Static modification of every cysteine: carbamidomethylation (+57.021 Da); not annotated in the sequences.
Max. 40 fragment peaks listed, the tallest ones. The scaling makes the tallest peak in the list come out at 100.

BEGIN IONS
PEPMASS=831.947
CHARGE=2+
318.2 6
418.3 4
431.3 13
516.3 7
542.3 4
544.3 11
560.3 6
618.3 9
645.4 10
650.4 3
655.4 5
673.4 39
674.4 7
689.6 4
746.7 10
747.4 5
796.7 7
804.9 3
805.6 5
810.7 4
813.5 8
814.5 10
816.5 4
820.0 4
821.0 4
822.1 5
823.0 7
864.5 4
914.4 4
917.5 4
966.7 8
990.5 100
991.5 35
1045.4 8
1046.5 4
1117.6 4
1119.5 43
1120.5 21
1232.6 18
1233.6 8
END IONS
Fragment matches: 318.2: b3, 418.3: y3, 431.3: b4, 516.3: a5, 544.3: b5, 560.3: y9++, 618.3: y5, 645.4: a6, 655.4: b6-H2O, 673.4: b6, 674.4: b6 M+1, 746.7: y12++, 823.0: precursor-H2O++, 917.5: b8, 990.5: y8, 991.5: y8 M+1, 1119.5: y9, 1120.5: y9 M+1, 1232.6: y10, 1233.6: y10 M+1
Best hit: GIFILEPFQSLENR
Assignment confidence: near certain, 99%
Mods: none; Formula: C77H119N19O22; Monoisotopic mass: 1661.8777 Da; Intensity explained: 78%; Measured neutral mass: 1661.879 Da; Order taken from the database: G1-I2, P7-F8, S10-L11, E12-R14

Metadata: The specimen is from Magallana gigas. The sample: material: gill mitochondria; extract: phosphoprotein-enriched mitochondrial proteins. The proteins had been digested by trypsin. The fragment scans are low resolution (about ±0.5 m/z).